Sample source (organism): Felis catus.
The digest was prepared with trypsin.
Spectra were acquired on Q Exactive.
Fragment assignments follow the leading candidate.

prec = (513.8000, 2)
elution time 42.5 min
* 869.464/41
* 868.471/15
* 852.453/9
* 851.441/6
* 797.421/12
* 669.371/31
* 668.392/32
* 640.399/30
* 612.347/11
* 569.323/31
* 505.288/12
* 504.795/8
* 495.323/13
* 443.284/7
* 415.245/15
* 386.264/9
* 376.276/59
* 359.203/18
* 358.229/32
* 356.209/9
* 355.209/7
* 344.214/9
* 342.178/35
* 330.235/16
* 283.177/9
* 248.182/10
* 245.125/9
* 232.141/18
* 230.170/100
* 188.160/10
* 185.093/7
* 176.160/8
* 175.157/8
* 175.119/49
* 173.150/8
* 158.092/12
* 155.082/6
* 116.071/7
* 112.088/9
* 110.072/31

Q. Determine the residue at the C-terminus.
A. Residue: arginine (R).

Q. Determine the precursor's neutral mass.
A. M = (m/z − 1.00728) × 2 = 1025.585 Da.

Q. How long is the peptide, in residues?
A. 8 residues long.

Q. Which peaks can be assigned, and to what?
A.
mz,ion
175.12,y1 +R
359.20,y3 +PS
612.35,y6 +PGV
669.37,y7 +G
358.23,b1 +(tmt)-Q
569.32,b4 +GPG
668.39,b5 +V
158.09,y1-NH3
245.13,y2-NH3
342.18,y3-NH3
330.24,a1
640.40,a5
504.80,precursor-H2O^2+
505.29,precursor-NH3^2+
155.08,int. GP
185.09,int. PS
112.09,imm. R-NH3
230.17,cleaved tag

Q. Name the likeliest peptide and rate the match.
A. (tmt)-QGPGVPSR
Reliability: 99%

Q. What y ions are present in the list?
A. y1, y3, y6 and y7.